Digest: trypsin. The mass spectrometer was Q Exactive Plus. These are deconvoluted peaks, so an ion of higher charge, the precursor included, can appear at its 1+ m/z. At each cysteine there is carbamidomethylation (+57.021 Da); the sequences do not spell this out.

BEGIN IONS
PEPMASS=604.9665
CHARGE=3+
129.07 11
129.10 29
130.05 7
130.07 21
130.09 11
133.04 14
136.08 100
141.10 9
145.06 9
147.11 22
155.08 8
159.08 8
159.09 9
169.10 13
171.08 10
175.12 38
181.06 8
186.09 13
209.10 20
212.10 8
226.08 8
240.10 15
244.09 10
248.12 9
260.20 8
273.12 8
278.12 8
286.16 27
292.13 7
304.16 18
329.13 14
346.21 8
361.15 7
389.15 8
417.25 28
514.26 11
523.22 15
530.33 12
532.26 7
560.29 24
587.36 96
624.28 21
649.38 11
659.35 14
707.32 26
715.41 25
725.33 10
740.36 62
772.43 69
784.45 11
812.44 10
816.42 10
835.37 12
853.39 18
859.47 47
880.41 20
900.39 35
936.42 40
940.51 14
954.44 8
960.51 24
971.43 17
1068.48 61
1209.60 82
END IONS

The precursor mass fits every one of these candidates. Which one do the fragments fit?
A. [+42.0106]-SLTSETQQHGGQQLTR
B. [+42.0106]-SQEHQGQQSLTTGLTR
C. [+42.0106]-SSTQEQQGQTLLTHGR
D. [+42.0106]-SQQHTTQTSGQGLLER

D, peptide [+42.0106]-SQQHTTQTSGQGLLER. Ion types: b and y; matched: 2 for A, 2 for B, 2 for C and 15 for D.

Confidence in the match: 99%
Peak identities:
| m/z | ion |
|---|---|
| 130.05 | b1 |
| 145.06 | int. SG |
| 175.12 | y1 |
| 186.09 | int. GQ |
| 240.10 | b2-H2O |
| 273.12 | int. SGQ |
| 286.16 | y2-H2O |
| 304.16 | y2 |
| 417.25 | y3 |
| 523.22 | b4 |
| 530.33 | y4 |
| 587.36 | y5 |
| 624.28 | b5 |
| 707.32 | b6-H2O |
| 715.41 | y6 |
| 725.33 | b6 |
| 772.43 | y7 |
| 835.37 | b7-H2O |
| 853.39 | b7 |
| 859.47 | y8 |
| 936.42 | b8-H2O |
| 954.44 | b8 |
| 960.51 | y9 |